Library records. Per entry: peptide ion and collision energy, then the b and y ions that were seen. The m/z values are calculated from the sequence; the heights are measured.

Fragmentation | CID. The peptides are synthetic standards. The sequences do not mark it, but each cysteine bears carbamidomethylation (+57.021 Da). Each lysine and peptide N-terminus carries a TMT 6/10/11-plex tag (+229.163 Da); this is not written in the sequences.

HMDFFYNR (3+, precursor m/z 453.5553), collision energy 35
175.119 : 0.20 y_1
184.118 : 0.02 b_1^2+
226.616 : 0.03 y_3^2+
249.638 : 0.03 b_2^2+
289.162 : 0.24 y_2
300.150 : 0.11 y_4^2+
307.152 : 1.00 b_3^2+
367.229 : 0.93 b_1
373.685 : 0.10 y_5^2+
380.686 : 0.93 b_4^2+
431.198 : 0.22 y_6^2+
452.225 : 0.01 y_3
496.718 : 0.06 y_7^2+
498.270 : 0.06 b_2
535.752 : 0.05 b_6^2+
592.773 : 0.02 b_7^2+
599.294 : 0.53 y_4
613.297 : 0.34 b_3
746.362 : 0.25 y_5
760.365 : 0.38 b_4
861.389 : 0.07 y_6
907.433 : 0.05 b_5

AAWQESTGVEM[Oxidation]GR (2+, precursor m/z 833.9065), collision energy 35
372.244 : 0.33 b_2
558.324 : 0.33 b_3
686.382 : 0.33 b_4
815.425 : 1.00 b_5
852.388 : 0.33 y_8
1159.594 : 0.33 b_9
1288.637 : 0.67 b_10
1295.568 : 0.33 y_11

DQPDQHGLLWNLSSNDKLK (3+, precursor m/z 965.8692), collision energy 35
345.197 : 0.26 b_1
376.276 : 0.42 y_1
423.812 : 0.55 y_3^2+
473.256 : 0.42 b_2
475.730 : 0.13 b_6^2+
481.326 : 0.04 y_4^2+
489.360 : 0.17 y_2
504.241 : 0.53 b_7^2+
538.347 : 0.02 y_5^2+
560.783 : 0.26 b_8^2+
570.308 : 0.06 b_3
581.863 : 0.11 y_6^2+
617.325 : 0.32 b_9^2+
625.379 : 0.17 y_7^2+
681.922 : 0.09 y_8^2+
685.335 : 1.00 b_4
710.365 : 0.09 b_10^2+
738.943 : 0.21 y_9^2+
767.386 : 0.17 b_11^2+
813.394 : 0.26 b_5
823.928 : 0.23 b_12^2+
831.983 : 0.28 y_10^2+
846.618 : 0.45 y_3
867.444 : 0.06 b_13^2+
888.525 : 0.38 y_11^2+
910.960 : 0.08 b_14^2+
945.067 : 0.87 y_12^2+
950.453 : 0.32 b_6
973.577 : 0.17 y_13^2+
1007.474 : 0.09 b_7
1025.495 : 0.09 b_16^2+
1042.107 : 0.17 y_14^2+
1075.688 : 0.13 y_5
1106.136 : 0.57 y_15^2+
1120.558 : 0.13 b_8
1162.720 : 0.21 y_6
1163.650 : 0.13 y_16^2+
1204.124 : 0.23 b_17^2+
1212.176 : 0.70 y_17^2+
1233.642 : 0.21 b_9
1249.752 : 0.55 y_7
1260.666 : 0.38 b_18^2+
1276.205 : 0.11 y_18^2+
1362.836 : 0.38 y_8
1419.722 : 0.06 b_10
1476.879 : 0.21 y_9
1533.765 : 0.04 b_11
1646.849 : 0.04 b_12
1662.958 : 0.11 y_10
1776.042 : 0.19 y_11
1946.147 : 0.04 y_13

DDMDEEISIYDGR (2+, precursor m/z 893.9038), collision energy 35
345.197 : 0.13 b_1
347.167 : 0.02 y_3
460.224 : 0.49 b_2
510.231 : 0.08 y_4
591.265 : 0.12 b_3
623.315 : 0.04 y_5
706.292 : 1.00 b_4
710.347 : 0.23 y_6
721.809 : 0.01 y_12^2+
823.431 : 0.33 y_7
835.334 : 0.38 b_5
952.473 : 0.25 y_8
964.377 : 0.52 b_6
1077.461 : 0.32 b_7
1081.516 : 0.73 y_9
1164.493 : 0.16 b_8
1196.543 : 0.10 y_10
1277.577 : 0.12 b_9
1327.583 : 0.41 y_11
1440.640 : 0.07 b_10
1442.610 : 0.18 y_12
1555.667 : 0.71 b_11
1612.689 : 0.07 b_12

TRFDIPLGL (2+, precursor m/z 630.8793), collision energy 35
302.207 : 0.02 y_3
331.218 : 0.01 b_1
375.211 : 1.00 b_4^2+
399.260 : 0.22 y_4
431.753 : 0.26 b_5^2+
480.279 : 0.36 b_6^2+
487.319 : 0.03 b_2
512.344 : 0.29 y_5
536.821 : 0.51 b_7^2+
565.332 : 0.35 b_8^2+
749.414 : 0.65 b_4
862.498 : 0.35 b_5
930.541 : 0.01 y_8
1072.635 : 0.05 b_7
1129.657 : 0.02 b_8